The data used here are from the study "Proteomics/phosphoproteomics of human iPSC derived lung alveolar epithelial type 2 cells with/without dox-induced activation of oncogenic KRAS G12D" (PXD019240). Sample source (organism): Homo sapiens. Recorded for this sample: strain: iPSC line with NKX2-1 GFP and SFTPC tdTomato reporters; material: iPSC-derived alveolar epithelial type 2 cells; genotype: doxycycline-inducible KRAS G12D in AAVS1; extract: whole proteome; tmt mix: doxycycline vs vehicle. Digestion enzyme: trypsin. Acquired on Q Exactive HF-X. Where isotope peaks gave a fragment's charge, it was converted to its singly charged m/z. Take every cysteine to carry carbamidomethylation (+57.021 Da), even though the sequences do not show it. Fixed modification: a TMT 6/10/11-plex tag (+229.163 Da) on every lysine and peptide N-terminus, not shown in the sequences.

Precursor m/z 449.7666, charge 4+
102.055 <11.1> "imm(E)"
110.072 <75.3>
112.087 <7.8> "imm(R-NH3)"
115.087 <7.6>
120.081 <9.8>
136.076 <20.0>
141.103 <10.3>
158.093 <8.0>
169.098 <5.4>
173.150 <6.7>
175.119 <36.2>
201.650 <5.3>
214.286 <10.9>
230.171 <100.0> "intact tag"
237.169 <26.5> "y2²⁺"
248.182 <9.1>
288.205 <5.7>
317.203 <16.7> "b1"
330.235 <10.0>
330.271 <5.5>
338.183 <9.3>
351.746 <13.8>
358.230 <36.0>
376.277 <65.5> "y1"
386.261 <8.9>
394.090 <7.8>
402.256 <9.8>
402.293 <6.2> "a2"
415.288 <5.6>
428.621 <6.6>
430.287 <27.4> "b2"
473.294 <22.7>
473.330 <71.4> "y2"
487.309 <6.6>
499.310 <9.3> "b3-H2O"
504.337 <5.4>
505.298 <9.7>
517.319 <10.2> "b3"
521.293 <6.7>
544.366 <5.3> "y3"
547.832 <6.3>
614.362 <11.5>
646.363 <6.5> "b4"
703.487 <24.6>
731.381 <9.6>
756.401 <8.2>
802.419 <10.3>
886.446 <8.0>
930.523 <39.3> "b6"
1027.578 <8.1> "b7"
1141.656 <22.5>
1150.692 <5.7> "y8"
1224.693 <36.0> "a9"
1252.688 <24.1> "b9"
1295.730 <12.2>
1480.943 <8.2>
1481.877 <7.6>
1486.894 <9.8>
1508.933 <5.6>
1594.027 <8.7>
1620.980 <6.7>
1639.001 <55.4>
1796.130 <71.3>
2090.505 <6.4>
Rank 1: SISEQRPPQAPK
Confidence in the match: firm
Modifications: only the fixed ones | Precursor mass error: +0.8 ppm | Share of listed intensity explained: 42% | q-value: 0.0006 | From protein: NHS-like protein 3 (NHSL3, Q9P206) | Position in protein: 946-957 | Organism: Homo sapiens | Measured neutral mass: 1795.037 Da | Order taken from the database: Q5-R6, P8-Q9